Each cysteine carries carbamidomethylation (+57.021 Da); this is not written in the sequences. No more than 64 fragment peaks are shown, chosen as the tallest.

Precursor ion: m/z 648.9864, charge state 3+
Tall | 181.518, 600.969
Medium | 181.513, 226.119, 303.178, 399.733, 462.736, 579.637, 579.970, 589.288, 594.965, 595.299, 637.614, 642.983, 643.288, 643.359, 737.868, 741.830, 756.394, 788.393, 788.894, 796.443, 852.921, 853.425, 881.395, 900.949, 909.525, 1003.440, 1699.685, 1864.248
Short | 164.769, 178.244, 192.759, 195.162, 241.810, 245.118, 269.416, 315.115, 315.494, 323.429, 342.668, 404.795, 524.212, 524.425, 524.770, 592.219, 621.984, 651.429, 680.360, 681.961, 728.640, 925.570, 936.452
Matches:
* GSPQTDM(+15.99)SLVDLRPEQR [90%]
PTMs: oxidation on M7
Formula: C79H133N25O30S
Theoretical neutral mass: 1943.9371 Da
Bond coverage: 6 of 16
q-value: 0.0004
Labelled peaks:
303.178: y2
399.733: y6++
680.360: y11++
737.868: y12++
788.393: y13++
900.949: y15++
600.969: y15+++
756.394: y13-CH4SO++
642.983: precursor-H2O+++
788.894: y13++ 13C

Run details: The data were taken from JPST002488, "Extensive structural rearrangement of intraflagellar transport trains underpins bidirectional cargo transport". Species sampled: Chlamydomonas reinhardtii. Sample conditions: strain: CC-4422 (dhc1b-3, mt+); genotype: dhc1b-3 temperature-sensitive dynein-2 heavy chain mutant; material: cilia; treatment: 34 °C for 10 hours, in situ DSSO cross-linking; medium: Tris-acetate-phosphate (TAP); extract: DSSO cross-linked peptides, size exclusion chromatography fraction; fraction: SEC C4. Peptides were generated by digestion with trypsin. The data come from Orbitrap Eclipse.